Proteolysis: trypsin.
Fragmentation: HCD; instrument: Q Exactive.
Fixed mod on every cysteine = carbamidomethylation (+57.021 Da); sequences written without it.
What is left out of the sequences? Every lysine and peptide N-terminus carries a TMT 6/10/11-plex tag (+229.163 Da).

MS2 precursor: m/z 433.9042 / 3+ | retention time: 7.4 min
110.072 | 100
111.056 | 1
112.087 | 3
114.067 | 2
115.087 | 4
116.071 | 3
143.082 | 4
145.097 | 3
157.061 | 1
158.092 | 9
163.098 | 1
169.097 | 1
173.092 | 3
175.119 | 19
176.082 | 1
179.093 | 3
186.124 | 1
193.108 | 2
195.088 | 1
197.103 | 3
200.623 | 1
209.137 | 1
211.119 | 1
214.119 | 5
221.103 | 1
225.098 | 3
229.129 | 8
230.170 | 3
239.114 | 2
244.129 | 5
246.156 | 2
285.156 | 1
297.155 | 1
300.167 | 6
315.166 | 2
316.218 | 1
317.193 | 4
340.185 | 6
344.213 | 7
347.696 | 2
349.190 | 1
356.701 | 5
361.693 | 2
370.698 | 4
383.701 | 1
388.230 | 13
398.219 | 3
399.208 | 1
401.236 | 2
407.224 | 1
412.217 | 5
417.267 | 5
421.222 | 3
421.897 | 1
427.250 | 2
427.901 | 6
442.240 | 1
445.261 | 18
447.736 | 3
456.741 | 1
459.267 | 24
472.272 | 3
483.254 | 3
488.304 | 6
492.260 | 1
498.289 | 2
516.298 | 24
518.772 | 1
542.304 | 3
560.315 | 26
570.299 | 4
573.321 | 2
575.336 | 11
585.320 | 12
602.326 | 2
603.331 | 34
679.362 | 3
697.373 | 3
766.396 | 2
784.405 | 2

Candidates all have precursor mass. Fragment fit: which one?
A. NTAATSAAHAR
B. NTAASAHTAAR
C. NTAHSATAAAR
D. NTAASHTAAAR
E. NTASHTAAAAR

Choose E, NTASHTAAAAR. Matching b and y ions: 6 for A, 8 for B, 12 for C, 10 for D and 17 for E.

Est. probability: 0.99
Fragment assignments: immonium H (110.072), immonium R-NH3 (112.087), int(AA-CO) (115.087), int(AA) (143.082), int(TA-CO) (145.097), y1-NH3 (158.092), int(TA) (173.092), y1 (175.119), int(SH-CO) (197.103), int(HT-CO) (211.119), int(AAA) (214.119), int(HT-H2O) (221.103), int(SH) (225.098), y2-NH3 (229.129), cleaved tag (230.170), int(HT) (239.114), int(TAA) (244.129), y2 (246.156), int(AAAA) (285.156), y3-NH3 (300.167), int(TAAA) (315.166), a1 (316.218), y3 (317.193), y7-H2O 2+ (340.185), b1 (344.213), y7 2+ (349.190), b5-H2O 2+ (361.693), b5 2+ (370.698), y8-H2O 2+ (383.701), y4 (388.230), b6-H2O 2+ (412.217), a2 (417.267), b6 2+ (421.222), b2-H2O (427.250), prec-H2O 3+ (427.901), y5-NH3 (442.240), b2 (445.261), b7-H2O 2+ (447.736), b7 2+ (456.741), y5 (459.267), b8-H2O 2+ (483.254), a3 (488.304), b8 2+ (492.260), b3-H2O (498.289), b3 (516.298), b9-H2O 2+ (518.772), y6-H2O (542.304), y6 (560.315), a4 (575.336), b4-H2O (585.320), b4 (603.331), y7-H2O (679.362), y7 (697.373), y8-H2O (766.396), y8 (784.405)